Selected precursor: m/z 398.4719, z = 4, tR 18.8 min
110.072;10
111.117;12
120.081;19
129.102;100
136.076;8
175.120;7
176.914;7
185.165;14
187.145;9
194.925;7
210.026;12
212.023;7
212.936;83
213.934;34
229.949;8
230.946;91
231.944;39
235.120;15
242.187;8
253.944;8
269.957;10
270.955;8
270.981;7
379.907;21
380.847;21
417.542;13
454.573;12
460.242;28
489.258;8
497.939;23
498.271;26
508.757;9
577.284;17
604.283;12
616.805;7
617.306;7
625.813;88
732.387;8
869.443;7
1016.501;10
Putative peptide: VLKPHFHKDWQR
ID confidence: very high
Modified residues: none; Chemical formula: C75H111N23O16; Share of listed intensity explained: 37%; Cleavages seen: 10 of 11; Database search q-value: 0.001; Protein: Large ribosomal subunit protein eL13 (RPL13, P26373); Species: Homo sapiens; Precursor neutral mass: 1589.858 Da
Marked peaks: imm(H) at 110.072 | imm(F) at 120.081 | y(1) at 175.120 | a(2) at 185.165 | y(9)+++ at 417.542 | y(10)+++ at 460.242 | y(3) at 489.258 | y(11)+++ at 497.939 | y(11)+++ iso1 at 498.271 | y(7)++ at 508.757 | y(8)++ at 577.284 | y(4) at 604.283 | y(9)-H2O++ at 616.805 | y(9)-NH3++ at 617.306 | y(9)++ at 625.813 | y(5) at 732.387 | y(6) at 869.443 | y(7) at 1016.501

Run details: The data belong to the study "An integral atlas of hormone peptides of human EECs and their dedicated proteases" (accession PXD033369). In terms of species, the sample is from Homo sapiens. Recorded for this sample: genotype: CPE knockout. The peptides were analyzed without enzymatic digestion. The instrument was Orbitrap Exploris 480.